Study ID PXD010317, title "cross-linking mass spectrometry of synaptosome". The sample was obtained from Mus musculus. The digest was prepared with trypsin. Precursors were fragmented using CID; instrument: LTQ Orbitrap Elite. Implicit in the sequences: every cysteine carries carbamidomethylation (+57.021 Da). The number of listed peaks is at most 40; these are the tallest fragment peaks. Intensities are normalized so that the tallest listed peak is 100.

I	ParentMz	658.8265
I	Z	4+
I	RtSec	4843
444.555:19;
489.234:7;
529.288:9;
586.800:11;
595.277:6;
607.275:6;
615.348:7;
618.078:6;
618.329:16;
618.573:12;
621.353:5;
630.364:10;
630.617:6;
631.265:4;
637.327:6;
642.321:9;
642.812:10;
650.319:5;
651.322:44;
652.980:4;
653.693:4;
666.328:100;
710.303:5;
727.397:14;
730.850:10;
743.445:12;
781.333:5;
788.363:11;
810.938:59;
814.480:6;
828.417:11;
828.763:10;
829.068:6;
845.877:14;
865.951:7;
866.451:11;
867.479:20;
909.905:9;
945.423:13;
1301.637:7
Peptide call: KPYQLIAQDN[Deamidated]EPEKPVADSETKM
Confidence: 98%
Theoretical neutral mass: 2631.2738 Da
Explained intensity: 64%
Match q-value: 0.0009
Protein match: Excitatory amino acid transporter 1 (Slc1a3, P56564)
Species: Mus musculus
Ion assignments: [(444.56, "y12+++"), (489.23, "y9++"), (529.29, "b9++"), (586.80, "b10++"), (595.28, "y5"), (615.35, "PYQLI internal"), (630.36, "b5"), (630.62, "y17+++"), (642.32, "b11-H2O++"), (642.81, "b11-NH3++"), (651.32, "b11++"), (666.33, "y12++"), (710.30, "y6"), (730.85, "y13++"), (743.45, "b6"), (781.33, "y7"), (788.36, "y14++"), (814.48, "b7"), (828.42, "b14++"), (845.88, "y15++"), (909.91, "y16++"), (945.42, "y17++"), (1301.64, "b11")]